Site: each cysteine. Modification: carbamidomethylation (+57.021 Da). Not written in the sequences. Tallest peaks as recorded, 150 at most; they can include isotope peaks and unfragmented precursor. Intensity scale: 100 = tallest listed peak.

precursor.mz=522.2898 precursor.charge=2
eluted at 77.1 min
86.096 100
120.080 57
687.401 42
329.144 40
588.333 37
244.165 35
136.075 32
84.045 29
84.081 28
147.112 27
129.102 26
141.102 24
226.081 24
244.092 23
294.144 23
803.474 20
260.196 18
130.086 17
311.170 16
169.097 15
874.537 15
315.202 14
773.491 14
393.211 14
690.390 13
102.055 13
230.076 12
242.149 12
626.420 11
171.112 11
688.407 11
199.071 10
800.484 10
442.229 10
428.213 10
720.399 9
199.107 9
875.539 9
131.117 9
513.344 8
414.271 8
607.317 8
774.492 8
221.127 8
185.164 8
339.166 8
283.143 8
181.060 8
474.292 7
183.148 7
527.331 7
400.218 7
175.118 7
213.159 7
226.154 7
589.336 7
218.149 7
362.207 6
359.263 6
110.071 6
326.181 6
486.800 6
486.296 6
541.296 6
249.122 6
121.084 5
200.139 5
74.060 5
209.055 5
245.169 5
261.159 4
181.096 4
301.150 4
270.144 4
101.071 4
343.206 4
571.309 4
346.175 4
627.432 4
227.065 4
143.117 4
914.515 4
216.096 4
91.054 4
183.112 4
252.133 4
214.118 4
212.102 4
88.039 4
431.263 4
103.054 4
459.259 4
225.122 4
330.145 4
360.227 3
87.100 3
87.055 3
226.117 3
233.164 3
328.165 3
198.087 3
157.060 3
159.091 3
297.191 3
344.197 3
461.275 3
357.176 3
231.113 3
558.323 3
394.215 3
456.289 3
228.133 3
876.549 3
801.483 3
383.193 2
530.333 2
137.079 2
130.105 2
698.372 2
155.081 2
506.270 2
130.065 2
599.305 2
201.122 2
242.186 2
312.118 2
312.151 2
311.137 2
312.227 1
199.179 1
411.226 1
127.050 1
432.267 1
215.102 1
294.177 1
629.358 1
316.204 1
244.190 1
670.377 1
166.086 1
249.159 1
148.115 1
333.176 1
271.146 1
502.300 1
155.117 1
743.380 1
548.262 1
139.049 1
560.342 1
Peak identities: 147.112 -> y1 +K, 260.196 -> y2 +I, 359.263 -> y3 +V, 474.292 -> y4 +D, 588.333 -> y5 +N, 687.401 -> y6 +V, 800.484 -> y7 +I, 244.092 -> b2 +EN, 357.176 -> b3 +I, 129.102 -> y1-H2O, 130.086 -> y1-NH3, 242.186 -> y2-H2O, 571.309 -> y5-NH3, 670.377 -> y6-NH3, 226.081 -> b2-H2O, 227.065 -> b2-NH3, 339.166 -> b3-H2O, 102.055 -> a1, 216.096 -> a2, 329.144 -> int(VND), 428.213 -> int(VNDV), 442.229 -> int(IVND), 84.045 -> immonium E-H2O, 84.081 -> immonium K-NH3, 86.096 -> immonium L/I, 87.055 -> immonium N, 88.039 -> immonium D, 87.100 -> immonium L/I iso1, 130.105 -> y1-H2O iso1, 148.115 -> y1 iso1, 330.145 -> int(VND) iso1, 589.336 -> y5 iso1, 688.407 -> y6 iso1, 801.483 -> y7 iso1
Best hit: ENIVNDVIK
Probability: 99%
Could also be: none found
Modifications: none
Precursor mass error: -0.8 ppm
Backbone bonds with an ion: 7 of 8
Taxon: Mytilus edulis
Precursor neutral mass: 1042.565 Da
Looks chimeric with: APTFLVVAPK (2+, m/z 521.81): 169.097 -> b2, 244.165 -> y2, 270.144 -> b3, 315.202 -> y3, 414.271 -> y4, 626.420 -> y6, 773.491 -> y7, 874.537 -> y8

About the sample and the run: organism=Mytilus edulis. Sample conditions: material: digestive gland mitochondria; extract: phosphoprotein enrichment; treatment: normoxic control. The proteins had been digested by trypsin. Data acquired on Q Exactive.